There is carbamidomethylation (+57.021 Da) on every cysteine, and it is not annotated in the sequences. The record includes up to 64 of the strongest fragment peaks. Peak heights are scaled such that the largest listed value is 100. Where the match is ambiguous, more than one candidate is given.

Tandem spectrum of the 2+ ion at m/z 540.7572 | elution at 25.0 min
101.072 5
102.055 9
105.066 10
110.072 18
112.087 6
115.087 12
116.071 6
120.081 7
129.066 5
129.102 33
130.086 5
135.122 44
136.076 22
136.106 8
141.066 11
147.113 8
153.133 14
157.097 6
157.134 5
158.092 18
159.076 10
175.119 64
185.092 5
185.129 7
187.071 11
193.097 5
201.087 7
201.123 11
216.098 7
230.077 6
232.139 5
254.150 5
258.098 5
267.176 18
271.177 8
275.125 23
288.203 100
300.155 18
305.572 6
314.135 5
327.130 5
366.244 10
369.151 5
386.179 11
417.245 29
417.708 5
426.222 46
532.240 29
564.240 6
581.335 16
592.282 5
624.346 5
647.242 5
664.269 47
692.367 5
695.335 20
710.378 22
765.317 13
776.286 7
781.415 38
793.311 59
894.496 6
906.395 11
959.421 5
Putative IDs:
* NDRYDEIR (prob. 0.99)
PTMs: none | Explained intensity: 56% | Bonds covered: 6 of 7 | Protein match: Large ribosomal subunit protein eL8 (Rpl7a, P12970) | Location: 227-234 | Measured neutral mass: 1079.500 Da | Specificity: one end was not made by the enzyme | Stretches of unproven order: N1-D2
Matched peaks: 102.055 imm E | 112.087 imm R-NH3 | 136.076 imm Y | 158.092 y1-NH3 | 175.119 y1 | 230.077 b2 | 271.177 y2-NH3 | 275.125 b4 2+ | 288.203 y2 | 369.151 b3-NH3 | 386.179 b3 | 417.245 y3 | 417.708 y6-NH3 2+ | 426.222 y6 2+ | 532.240 prec-NH3 2+ | 564.240 internal RYDE | 647.242 b5-NH3 | 664.269 b5 | 695.335 y5 | 765.317 a6 | 776.286 b6-NH3 | 793.311 b6 | 906.395 b7

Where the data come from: The sample was obtained from Mus musculus. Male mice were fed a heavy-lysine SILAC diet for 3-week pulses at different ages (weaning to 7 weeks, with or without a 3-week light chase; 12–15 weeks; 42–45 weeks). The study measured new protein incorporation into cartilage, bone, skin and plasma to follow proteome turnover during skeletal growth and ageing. Sample conditions: treatment: pulsed SILAC heavy lysine diet. The proteins were cleaved with trypsin. Fragmentation was carried out by HCD.